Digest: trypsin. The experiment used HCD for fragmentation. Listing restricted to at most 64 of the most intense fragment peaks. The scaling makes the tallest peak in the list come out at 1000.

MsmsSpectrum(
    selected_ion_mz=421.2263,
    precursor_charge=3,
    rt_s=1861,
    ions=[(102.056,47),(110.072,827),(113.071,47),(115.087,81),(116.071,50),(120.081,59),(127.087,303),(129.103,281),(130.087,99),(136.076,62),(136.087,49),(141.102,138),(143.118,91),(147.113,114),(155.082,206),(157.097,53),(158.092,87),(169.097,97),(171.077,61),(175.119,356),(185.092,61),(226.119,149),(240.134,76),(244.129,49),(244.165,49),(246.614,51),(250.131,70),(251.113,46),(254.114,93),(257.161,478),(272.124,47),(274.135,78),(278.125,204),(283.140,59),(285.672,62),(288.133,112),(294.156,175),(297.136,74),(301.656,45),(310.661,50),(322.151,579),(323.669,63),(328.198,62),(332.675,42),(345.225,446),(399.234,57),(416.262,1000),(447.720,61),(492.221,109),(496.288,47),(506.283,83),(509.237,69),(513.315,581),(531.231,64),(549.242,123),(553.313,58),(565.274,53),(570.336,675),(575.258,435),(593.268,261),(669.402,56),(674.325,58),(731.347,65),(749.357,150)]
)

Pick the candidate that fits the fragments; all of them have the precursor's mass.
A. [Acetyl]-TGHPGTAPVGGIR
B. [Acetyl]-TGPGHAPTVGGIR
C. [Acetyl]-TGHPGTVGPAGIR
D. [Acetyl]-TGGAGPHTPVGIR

Selected: C, [Acetyl]-TGHPGTVGPAGIR. The b and y ions that match come to 7 for A, 4 for B, 13 for C and 2 for D.

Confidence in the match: 99%
Peak identities:
y4 416.262
imm H 110.072
y6 570.336
y5 513.315
y5(2+) 257.161
y3 345.225
b6-18 575.258
y1 175.119
int. PG-28 127.087
int. VG-28 129.103
b6 593.268
int. PG 155.082
b8 749.357
int. GPA 226.119
int. PA-28 141.102
b6-18(2+) 288.133
b5 492.221
int. PA 169.097
y1-17 158.092
b6(2+) 297.136
b8-18 731.347
y6(2+) 285.672
y3-17 328.198
int. GPAG 283.140
b7-18 674.325
y6-17 553.313
y4-17 399.234
y7 669.402
a6 565.274
int. VG 157.097
b5(2+) 246.614
a1 116.071
y5-17 496.288